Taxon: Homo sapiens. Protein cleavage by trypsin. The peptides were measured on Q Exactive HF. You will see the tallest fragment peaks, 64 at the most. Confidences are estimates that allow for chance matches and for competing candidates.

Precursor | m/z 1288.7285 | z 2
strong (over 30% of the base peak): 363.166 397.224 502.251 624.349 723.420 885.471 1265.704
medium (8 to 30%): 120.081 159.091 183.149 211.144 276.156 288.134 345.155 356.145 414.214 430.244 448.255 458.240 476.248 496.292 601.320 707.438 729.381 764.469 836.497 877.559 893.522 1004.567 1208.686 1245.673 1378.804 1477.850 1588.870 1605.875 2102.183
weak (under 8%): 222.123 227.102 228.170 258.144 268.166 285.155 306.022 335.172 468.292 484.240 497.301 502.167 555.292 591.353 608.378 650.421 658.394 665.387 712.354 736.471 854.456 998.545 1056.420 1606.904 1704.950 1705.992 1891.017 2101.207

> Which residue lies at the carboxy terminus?
Lysine, K.

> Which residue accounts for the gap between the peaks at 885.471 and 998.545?
gap=113.074; residue=leucine or isoleucine (L/I); residue mass=113.084

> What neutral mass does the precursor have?
With 1.00728 as the proton mass, (m/z − 1.00728) × 2 = 2575.442 Da.

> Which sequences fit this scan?
GTFGIPLWVQVLGPLIGVQVPEEK, near certain

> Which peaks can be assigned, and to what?
y4 at 502.251, y12 at 1265.704, b4 at 363.166, PLW internal at 397.224, y12-H2O^2 at 624.349, y8 at 885.471, PLWVQV internal at 723.420, y13 at 1378.804, y11 at 1208.686, PLWV internal at 496.292, a5 at 448.255, IP internal at 211.144, b5-H2O at 458.240, y5 at 601.320, y6 at 729.381, y2 at 276.156, b4-H2O at 345.155, y14 at 1477.850, PEE internal at 356.145, Imm-W at 159.091, Imm-F at 120.081, b3-H2O at 288.134, WVQ internal at 414.214, y15-NH3 at 1588.870, IP-CO internal at 183.149, b5 at 476.248, y9 at 998.545, PLIGVQ internal at 608.378, y4-H2O at 484.240, y19 at 2101.207, b6-H2O at 555.292, y6-NH3 at 712.354, y2-H2O at 258.144, PE internal at 227.102, b8-H2O at 854.456, a4 at 335.172, GIP internal at 268.166, GVQ internal at 285.155

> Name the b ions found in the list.
b4 and b5.